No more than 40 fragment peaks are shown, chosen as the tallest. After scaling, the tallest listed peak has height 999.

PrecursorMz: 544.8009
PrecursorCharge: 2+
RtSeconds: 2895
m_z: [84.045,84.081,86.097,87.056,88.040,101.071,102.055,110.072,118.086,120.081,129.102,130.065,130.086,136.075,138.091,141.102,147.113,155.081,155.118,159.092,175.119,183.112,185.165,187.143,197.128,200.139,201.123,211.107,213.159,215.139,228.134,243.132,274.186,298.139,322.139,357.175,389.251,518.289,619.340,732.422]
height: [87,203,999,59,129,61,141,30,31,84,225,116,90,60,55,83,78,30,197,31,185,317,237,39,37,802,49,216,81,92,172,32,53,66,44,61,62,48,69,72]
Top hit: NLELTETIR (very strong)
Modifications: none
Matched intensity: 57%
Precursor neutral mass: 1087.587 Da
Order taken from the database: N1-L2, T7-I8
Matched peaks: imm E-H2O (84.045); imm L/I (86.097); a1 (87.056); imm E (102.055); y1 (175.119); int. LT-CO (187.143); int. LT-H2O (197.128); a2 (200.139); b2-NH3 (211.107); int. LT (215.139); b2 (228.134); int. LE (243.132); b3 (357.175); y3 (389.251); y4 (518.289); y5 (619.340); y6 (732.422)

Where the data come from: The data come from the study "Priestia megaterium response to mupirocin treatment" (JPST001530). The sample was taken from Priestia megaterium NBRC 15308 = ATCC 14581. Recorded for this sample: strain: NBRC 15308 (ATCC 14581). The enzyme used for digestion was trypsin. The measurements were made on Q Exactive.